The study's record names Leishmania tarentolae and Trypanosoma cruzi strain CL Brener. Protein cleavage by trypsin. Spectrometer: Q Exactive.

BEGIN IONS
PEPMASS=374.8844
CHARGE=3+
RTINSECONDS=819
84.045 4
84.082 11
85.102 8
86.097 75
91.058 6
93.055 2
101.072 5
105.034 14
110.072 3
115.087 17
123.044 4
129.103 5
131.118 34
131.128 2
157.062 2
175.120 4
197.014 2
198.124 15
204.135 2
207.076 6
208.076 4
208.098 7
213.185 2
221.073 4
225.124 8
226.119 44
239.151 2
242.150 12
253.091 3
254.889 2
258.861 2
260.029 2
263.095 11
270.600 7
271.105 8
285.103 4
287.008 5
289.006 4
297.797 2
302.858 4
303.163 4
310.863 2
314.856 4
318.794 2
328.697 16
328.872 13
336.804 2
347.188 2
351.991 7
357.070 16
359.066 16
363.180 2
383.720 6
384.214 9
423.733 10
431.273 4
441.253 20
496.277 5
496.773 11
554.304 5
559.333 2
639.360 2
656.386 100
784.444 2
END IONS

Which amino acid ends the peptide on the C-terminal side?
Residue: arginine (R).

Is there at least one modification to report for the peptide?
Negative.

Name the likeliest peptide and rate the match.
LQPQPQKQR
Assignment confidence: firm
Alternative assignments: none

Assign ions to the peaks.
ion	m/z
imm(Q-NH3)	84.045
imm(K-NH3)	84.082
imm(L/I)	86.097
imm(Q)	101.072
y1	175.120
QP-CO internal	198.124
b2-NH3	225.124
QP internal	226.119
b2	242.150
y5++	328.697
y6-NH3++	384.214
y3	431.273
y7++	441.253
y8-NH3++	496.773
y4	559.333
y5-NH3	639.360
y5	656.386
y6	784.444

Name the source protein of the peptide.
40S ribosomal protein S21, putative (Tc00.1047053510101.430, Q4E3L9, Trypanosoma cruzi), residues 140 to 148 (shared; other genes: 1).